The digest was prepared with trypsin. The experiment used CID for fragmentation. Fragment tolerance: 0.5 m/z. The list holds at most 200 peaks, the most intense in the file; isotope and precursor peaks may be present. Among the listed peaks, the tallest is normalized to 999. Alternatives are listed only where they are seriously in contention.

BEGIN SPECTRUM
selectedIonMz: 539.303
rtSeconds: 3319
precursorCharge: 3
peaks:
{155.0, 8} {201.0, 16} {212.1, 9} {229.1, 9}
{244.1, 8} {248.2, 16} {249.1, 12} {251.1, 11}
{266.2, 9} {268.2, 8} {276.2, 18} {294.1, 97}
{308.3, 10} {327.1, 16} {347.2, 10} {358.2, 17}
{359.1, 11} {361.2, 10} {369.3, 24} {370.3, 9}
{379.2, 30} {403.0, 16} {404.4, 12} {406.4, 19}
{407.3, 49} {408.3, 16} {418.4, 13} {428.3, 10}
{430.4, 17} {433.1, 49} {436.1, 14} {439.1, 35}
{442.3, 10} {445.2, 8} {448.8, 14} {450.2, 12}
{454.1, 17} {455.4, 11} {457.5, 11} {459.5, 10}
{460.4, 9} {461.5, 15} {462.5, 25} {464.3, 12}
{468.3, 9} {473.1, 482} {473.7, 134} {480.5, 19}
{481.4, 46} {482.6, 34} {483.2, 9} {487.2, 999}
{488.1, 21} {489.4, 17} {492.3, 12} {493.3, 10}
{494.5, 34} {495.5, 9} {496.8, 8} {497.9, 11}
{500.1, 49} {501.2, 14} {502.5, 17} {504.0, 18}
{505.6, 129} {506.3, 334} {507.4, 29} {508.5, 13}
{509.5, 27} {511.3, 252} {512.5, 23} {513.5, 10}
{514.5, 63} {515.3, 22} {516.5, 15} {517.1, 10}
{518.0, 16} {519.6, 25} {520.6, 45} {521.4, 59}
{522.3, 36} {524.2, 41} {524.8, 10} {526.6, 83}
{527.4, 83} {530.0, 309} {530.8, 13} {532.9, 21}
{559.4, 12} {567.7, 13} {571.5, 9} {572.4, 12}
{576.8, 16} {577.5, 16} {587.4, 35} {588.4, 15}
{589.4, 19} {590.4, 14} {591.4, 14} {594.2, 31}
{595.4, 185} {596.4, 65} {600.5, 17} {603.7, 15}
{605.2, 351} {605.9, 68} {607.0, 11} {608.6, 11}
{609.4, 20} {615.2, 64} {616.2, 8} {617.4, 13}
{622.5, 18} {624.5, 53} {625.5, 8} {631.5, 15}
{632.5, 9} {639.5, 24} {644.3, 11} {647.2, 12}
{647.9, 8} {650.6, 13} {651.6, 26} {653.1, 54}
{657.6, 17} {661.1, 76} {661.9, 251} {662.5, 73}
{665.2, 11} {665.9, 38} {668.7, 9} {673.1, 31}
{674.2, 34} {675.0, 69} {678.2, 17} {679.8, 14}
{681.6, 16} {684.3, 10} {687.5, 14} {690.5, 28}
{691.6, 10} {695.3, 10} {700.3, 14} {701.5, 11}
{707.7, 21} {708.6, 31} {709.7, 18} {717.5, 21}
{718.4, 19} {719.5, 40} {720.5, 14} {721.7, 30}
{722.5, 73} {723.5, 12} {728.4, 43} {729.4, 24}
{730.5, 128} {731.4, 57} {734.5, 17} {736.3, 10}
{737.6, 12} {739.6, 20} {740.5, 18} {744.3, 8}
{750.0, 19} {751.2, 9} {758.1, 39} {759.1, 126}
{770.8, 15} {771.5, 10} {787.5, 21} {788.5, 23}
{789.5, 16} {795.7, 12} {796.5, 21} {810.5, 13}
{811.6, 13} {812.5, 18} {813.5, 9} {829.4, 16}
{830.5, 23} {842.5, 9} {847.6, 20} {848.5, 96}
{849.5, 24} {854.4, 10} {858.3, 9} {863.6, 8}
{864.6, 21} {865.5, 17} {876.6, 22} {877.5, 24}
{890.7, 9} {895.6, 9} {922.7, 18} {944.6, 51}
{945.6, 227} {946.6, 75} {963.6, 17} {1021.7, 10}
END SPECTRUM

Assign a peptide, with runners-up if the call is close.
VGHIGLYR(+10.01)DPETLK(+8.01)
Estimated confidence: 0.99
Other possibilities: n/a

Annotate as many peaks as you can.
* 369.3 = y3
* 595.4 = y5
* 876.6 = y7
* 605.2 = y10 2+
* 661.9 = y11 2+
* 730.5 = y12 2+
* 759.1 = y13 2+
* 506.3 = y13 3+
* 294.1 = b3
* 407.3 = b4
* 511.3 = b9 2+ or y8-H2O 2+
* 370.3 = y3 M+1
* 408.3 = b4 M+1
* 596.4 = y5 M+1